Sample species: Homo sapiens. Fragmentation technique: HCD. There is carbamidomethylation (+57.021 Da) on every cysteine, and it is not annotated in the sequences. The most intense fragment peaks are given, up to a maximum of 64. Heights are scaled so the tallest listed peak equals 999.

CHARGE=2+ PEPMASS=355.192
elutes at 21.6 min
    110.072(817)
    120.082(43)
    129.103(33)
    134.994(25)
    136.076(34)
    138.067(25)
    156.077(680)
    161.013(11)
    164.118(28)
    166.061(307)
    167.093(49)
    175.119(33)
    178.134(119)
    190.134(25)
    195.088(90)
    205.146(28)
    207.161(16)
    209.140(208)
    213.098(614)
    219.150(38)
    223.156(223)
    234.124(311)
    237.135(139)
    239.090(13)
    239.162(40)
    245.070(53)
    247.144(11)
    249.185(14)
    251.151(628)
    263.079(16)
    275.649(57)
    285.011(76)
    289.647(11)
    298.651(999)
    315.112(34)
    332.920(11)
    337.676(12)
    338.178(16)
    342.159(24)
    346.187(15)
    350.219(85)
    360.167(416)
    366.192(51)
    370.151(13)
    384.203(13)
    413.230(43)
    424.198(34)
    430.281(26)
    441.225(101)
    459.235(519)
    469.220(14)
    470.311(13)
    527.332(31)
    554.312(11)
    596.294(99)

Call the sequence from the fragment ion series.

The precursor ion at m/z 355.192 carries charge 2+, so its neutral mass is 708.369 Da.

y ladder from the C-terminus, baseline water + proton = 19.018:
y1 156.077: +137.059 = H
y2 213.098: +57.021 = G
y3 360.167: +147.069 = F
y4 459.235: +99.068 = V
y5 596.294: +137.059 = H
Subtract the last y ion from the whole peptide (MH+): 113.08 = L/I

b series | from N-terminus | start H+ (1.007):
b2 251.151: +250.144 = possibly H + L/I (order not shown)
b3 350.219: +99.068 = V
b5 554.312: +204.093 = possibly F + G (order not shown)
Interval from the last b ion to the full peptide (MH+ less H2O): 137.05 = H

LHVFGH, calculated mass 708.371 Da, is the peptide that was matched. The masses do not tell L from I, so that choice is not read from the ladders.

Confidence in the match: 98%
What each peak is: y5++ (298.651), immonium H (110.072), y1 (156.077), b2 (251.151), y2 (213.098), y4 (459.235), y3 (360.167), a2 (223.156), internal HV-CO (209.140), internal HV (237.135), y4-H2O (441.225), y5 (596.294), y2-H2O (195.088), b3 (350.219), immonium F (120.082), internal VF-CO (219.150), y1-H2O (138.067), y3-H2O (342.159), p-H2O++ (346.187), internal HVF (384.203), internal VF (247.144), b5 (554.312)